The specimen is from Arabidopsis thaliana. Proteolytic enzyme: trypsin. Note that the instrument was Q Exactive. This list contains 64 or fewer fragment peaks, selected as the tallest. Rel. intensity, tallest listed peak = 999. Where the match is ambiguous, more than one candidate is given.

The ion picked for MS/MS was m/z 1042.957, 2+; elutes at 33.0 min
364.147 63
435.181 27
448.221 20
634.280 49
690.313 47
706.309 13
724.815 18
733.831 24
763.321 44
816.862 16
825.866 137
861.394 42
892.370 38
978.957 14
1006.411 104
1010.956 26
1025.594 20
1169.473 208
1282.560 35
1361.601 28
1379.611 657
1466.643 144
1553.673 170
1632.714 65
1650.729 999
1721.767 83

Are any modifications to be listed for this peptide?
No, nothing to report.

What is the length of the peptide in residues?
Residue count: 19.

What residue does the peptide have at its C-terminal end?
Arginine, symbol R.

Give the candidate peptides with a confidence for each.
{"SFEAPSSPIYNEEGEESGR": 0.99}

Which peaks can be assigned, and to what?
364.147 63 b3
435.181 27 ?
448.221 20 y4
634.280 49 y6
690.313 47 y12 2+
706.309 13 b7
724.815 18 y13-H2O 2+
733.831 24 y13 2+
763.321 44 y7
816.862 16 y15-H2O 2+
825.866 137 y15 2+
861.394 42 y16 2+
892.370 38 y8
978.957 14 ?
1006.411 104 y9
1010.956 26 ?
1025.594 20 ?
1169.473 208 y10
1282.560 35 y11
1361.601 28 y12-H2O
1379.611 657 y12
1466.643 144 y13
1553.673 170 y14
1632.714 65 y15-H2O
1650.729 999 y15
1721.767 83 y16